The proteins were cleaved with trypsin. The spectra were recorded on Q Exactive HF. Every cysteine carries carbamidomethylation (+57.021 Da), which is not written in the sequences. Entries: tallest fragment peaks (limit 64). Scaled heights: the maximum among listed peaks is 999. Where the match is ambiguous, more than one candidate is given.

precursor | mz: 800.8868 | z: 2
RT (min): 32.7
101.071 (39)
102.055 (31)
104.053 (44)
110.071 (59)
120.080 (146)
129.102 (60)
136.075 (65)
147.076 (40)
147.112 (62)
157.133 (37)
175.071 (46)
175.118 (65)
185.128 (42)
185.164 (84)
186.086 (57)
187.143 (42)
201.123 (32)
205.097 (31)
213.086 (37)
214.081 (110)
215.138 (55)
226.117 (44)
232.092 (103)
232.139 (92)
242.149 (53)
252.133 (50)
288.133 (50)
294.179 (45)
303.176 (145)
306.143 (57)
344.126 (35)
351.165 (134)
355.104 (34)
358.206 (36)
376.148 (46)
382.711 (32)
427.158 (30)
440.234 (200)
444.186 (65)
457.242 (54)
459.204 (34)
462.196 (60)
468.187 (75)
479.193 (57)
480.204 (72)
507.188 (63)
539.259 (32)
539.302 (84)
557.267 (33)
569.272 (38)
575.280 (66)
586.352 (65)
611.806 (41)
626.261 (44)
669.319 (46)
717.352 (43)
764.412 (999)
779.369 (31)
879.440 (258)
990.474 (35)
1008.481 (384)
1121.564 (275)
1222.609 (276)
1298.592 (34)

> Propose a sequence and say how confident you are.
1. SSGFTLEDPQVHAGR, probability 0.99

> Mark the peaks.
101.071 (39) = Imm-Q
102.055 (31) = Imm-E
104.053 (44) = none
110.071 (59) = Imm-H
120.080 (146) = Imm-F
129.102 (60) = none
136.075 (65) = none
147.076 (40) = a2
147.112 (62) = none
157.133 (37) = none
175.071 (46) = b2
175.118 (65) = y1
185.128 (42) = none
185.164 (84) = none
186.086 (57) = none
187.143 (42) = internal TL-CO
201.123 (32) = none
205.097 (31) = internal GF
213.086 (37) = internal DP
214.081 (110) = b3-H2O
215.138 (55) = internal TL
226.117 (44) = internal PQ
232.092 (103) = b3
232.139 (92) = y2
242.149 (53) = none
252.133 (50) = none
288.133 (50) = internal GFT-H2O
294.179 (45) = none
303.176 (145) = y3
306.143 (57) = internal GFT
344.126 (35) = none
351.165 (134) = none
355.104 (34) = none
358.206 (36) = none
376.148 (46) = none
382.711 (32) = y7++
427.158 (30) = none
440.234 (200) = y4
444.186 (65) = none
457.242 (54) = none
459.204 (34) = internal TLED
462.196 (60) = b5-H2O
468.187 (75) = none
479.193 (57) = none
480.204 (72) = b5
507.188 (63) = none
539.259 (32) = none
539.302 (84) = y5
557.267 (33) = none
569.272 (38) = none
575.280 (66) = b6-H2O
586.352 (65) = none
611.806 (41) = y11++
626.261 (44) = none
669.319 (46) = none
717.352 (43) = none
764.412 (999) = y7
779.369 (31) = none
879.440 (258) = y8
990.474 (35) = y9-H2O
1008.481 (384) = y9
1121.564 (275) = y10
1222.609 (276) = y11
1298.592 (34) = b12

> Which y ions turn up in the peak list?
y1, y2, y3, y4, y5, y7, y8, y9, y10 and y11.